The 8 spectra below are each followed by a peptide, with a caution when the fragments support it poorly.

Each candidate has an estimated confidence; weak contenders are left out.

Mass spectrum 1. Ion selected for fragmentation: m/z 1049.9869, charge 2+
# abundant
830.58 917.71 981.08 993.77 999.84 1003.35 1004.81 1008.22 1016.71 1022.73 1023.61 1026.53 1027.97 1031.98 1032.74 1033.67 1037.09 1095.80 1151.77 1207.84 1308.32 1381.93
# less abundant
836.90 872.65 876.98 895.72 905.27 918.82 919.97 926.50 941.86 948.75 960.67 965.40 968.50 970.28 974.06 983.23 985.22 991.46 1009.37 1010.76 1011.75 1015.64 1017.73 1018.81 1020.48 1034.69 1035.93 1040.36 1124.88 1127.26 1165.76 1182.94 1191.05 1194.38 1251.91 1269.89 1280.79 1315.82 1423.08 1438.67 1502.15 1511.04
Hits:
1. NDFVLETEFSSPSLWDGR: high
Mods: none
Stretches of unproven order: N1-L5, P12-R18
Assignments:
830.58,y7
917.71,y8
1004.81,y9
1151.77,y10
1280.79,y11
1381.93,y12
1511.04,y13
948.75,b8
1095.80,b9
1182.94,b10
1269.89,b11
1165.76,b10-NH3
918.82,y8 M+1

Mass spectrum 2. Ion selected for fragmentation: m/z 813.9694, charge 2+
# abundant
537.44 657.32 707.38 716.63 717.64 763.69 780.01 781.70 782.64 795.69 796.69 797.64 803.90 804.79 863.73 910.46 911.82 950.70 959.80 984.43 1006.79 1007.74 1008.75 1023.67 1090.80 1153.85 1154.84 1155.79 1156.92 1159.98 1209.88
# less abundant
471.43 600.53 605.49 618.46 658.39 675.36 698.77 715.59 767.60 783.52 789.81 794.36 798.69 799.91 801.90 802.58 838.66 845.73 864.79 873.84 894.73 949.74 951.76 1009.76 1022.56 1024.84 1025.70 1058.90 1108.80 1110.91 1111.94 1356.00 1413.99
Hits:
1. (pyro)-QLKDTVELTVISIGK: high
Mods: cyclisation to pyroglutamate on the N-terminus
Stretches of unproven order: Q1-D4, E7-L8, T9-V10, I11-K15
Assignments:
717.64,y7
959.80,y9
1058.90,y10
1159.98,y11
910.46,b8
1110.91,b10
804.79,precursor-H2O^2

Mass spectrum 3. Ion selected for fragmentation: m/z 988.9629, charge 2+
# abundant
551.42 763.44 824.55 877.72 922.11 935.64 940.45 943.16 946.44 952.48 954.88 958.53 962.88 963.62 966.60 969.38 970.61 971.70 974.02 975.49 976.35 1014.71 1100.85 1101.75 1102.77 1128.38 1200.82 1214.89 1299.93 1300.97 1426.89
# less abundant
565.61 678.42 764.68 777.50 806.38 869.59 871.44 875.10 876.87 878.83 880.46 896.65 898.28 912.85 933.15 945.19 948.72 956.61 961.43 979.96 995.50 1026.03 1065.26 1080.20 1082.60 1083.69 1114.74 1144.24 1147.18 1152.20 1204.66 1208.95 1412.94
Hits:
1. ASGDYAIVVSHNPDMGTSR: high
Mods: none
Stretches of unproven order: A1-A6, P13-D14, M15-R19
Assignments:
551.42,y5
763.44,y7
877.72,y8
1014.71,y9
1101.75,y10
1200.82,y11
1299.93,y12
1412.94,y13
565.61,b6
678.42,b7
777.50,b8
876.87,b9
963.62,b10
1100.85,b11
1214.89,b12
1426.89,b14
878.83,y8 M+1
1102.77,y10 M+1
1300.97,y12 M+1

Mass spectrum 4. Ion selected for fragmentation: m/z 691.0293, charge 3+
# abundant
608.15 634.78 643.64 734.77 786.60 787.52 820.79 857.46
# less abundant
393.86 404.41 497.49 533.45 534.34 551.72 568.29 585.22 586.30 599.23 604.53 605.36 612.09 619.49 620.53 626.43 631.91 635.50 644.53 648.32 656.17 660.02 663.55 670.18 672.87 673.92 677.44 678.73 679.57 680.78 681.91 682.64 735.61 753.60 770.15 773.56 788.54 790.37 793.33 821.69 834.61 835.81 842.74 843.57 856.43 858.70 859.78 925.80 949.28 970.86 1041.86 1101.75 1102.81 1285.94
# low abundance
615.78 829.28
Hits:
1. SSSVATAPASLEIAPDVATQR: very high
Mods: none
Stretches of unproven order: S1-V4, P8-E12, P15-A18, T19-R21
Assignments:
404.41,y3
786.60,y7
393.86,y7^2
734.77,y14^2
770.15,y15^2
820.79,y16^2
856.43,y17^2
533.45,b6
604.53,b7
1101.75,b12
608.15,b13^2
1285.94,b14
643.64,b14^2
834.61,b18^2
634.78,b14-H2O^2
605.36,b7 M+1
787.52,y7 M+1

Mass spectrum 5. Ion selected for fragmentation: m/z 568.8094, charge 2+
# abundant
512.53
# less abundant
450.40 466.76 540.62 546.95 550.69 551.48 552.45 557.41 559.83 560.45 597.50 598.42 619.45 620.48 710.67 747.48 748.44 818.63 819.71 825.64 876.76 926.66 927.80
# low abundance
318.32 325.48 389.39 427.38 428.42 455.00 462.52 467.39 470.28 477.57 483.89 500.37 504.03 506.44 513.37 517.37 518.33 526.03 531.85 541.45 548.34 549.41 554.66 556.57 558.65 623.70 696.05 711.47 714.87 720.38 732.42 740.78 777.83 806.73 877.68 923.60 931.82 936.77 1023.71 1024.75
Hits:
1. IPTDIFFQR: very high
Mods: none
Stretches of unproven order: F7-R9
Assignments:
450.40,y3
597.50,y4
825.64,y6
926.66,y7
1023.71,y8
512.53,y8^2
427.38,b4
540.62,b5
559.83,precursor-H2O^2
541.45,b5 M+1
927.80,y7 M+1

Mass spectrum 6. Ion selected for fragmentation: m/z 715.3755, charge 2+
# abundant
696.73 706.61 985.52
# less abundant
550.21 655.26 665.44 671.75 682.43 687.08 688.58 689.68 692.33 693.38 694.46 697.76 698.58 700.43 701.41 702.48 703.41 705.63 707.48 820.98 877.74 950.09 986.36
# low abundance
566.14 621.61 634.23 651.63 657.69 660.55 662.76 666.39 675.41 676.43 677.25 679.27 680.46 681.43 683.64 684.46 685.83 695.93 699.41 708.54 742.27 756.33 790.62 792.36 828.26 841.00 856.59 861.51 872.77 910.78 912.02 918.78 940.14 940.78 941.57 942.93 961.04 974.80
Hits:
1. AAAAAAAPPQDYKGK: low
Assignments:
692.33,b9
985.52,y9-H2O
706.61,precursor-H2O^2
986.36,y9-H2O M+1

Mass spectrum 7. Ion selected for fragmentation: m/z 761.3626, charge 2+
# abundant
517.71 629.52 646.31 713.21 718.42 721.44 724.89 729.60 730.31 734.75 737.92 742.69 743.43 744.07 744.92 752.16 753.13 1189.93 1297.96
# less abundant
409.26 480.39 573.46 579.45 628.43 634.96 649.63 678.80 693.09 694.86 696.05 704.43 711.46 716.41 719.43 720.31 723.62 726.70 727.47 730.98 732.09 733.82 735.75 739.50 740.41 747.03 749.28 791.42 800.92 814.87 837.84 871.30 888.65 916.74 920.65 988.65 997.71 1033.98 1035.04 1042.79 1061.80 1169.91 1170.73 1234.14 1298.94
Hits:
1. SHQM(ox)SEQVVFWK: high
Mods: oxidation on M4
Stretches of unproven order: S1-H2, Q3-E6, Q7-V8, F10-K12
Assignments:
480.39,y3
579.45,y4
1297.96,y10
716.41,b6
752.16,precursor-H2O^2
1298.94,y10 M+1

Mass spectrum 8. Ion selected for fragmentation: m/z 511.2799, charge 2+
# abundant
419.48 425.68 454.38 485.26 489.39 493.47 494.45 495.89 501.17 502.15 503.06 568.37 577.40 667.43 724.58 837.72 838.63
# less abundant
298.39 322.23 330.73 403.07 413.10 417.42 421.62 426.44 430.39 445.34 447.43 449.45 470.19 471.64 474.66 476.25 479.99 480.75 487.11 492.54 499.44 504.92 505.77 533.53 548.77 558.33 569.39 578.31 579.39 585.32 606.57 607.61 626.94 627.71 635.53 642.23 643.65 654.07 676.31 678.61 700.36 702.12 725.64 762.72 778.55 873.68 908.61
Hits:
1. IALGVMDFR: very high
Mods: none
Stretches of unproven order: F8-R9
Assignments:
322.23,y2
568.37,y4
667.43,y5
724.58,y6
837.72,y7
419.48,y7^2
908.61,y8
298.39,b3
454.38,b5
585.32,b6
700.36,b7
502.15,precursor-H2O^2
569.39,y4 M+1
725.64,y6 M+1
838.63,y7 M+1

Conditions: The sample was taken from Selaginella moellendorffii. Protein cleavage by trypsin. The mass spectrometer used for acquisition was Orbitrap Fusion Lumos. MS2 resolution: low (0.5 m/z tolerance).